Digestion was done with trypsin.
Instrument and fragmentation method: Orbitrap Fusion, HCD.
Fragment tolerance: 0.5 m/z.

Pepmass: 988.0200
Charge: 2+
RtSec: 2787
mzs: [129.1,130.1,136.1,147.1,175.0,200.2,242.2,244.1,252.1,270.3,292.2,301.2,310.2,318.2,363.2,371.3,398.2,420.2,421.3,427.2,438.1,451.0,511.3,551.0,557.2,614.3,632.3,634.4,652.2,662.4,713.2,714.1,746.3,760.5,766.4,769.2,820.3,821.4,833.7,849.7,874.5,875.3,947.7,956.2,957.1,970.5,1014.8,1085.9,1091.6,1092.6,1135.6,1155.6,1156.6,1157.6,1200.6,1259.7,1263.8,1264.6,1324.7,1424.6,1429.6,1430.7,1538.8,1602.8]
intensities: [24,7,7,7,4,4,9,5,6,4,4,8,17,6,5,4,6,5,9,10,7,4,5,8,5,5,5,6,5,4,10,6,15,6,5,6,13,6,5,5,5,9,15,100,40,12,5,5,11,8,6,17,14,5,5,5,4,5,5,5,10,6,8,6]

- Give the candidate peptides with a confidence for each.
  VNGRPLEM[Oxidation]IEPATLQYK (99%)

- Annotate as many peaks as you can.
  147.1 -> y1 | 310.2 -> y2 | 438.1 -> y3 | 652.2 -> y5 | 820.3 -> y7 | 427.2 -> b4 | 766.4 -> b7 | 1155.6 -> b10 | 1424.6 -> b13 | 713.2 -> b13^2+ | 129.1 -> y1-H2O | 292.2 -> y2-H2O | 420.2 -> y3-H2O | 421.3 -> y3-NH3 | 634.4 -> y5-H2O | 136.1 -> imm. Y | 821.4 -> y7 13C | 1156.6 -> b10 13C

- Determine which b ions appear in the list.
  b4, b7, b10 and b13.

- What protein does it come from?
  Small ribosomal subunit protein uS9 (rps16.S, A0A1L8GUP1), residues 39 to 55 (not unique: other genes encoding it, 1).

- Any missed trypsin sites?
  None present.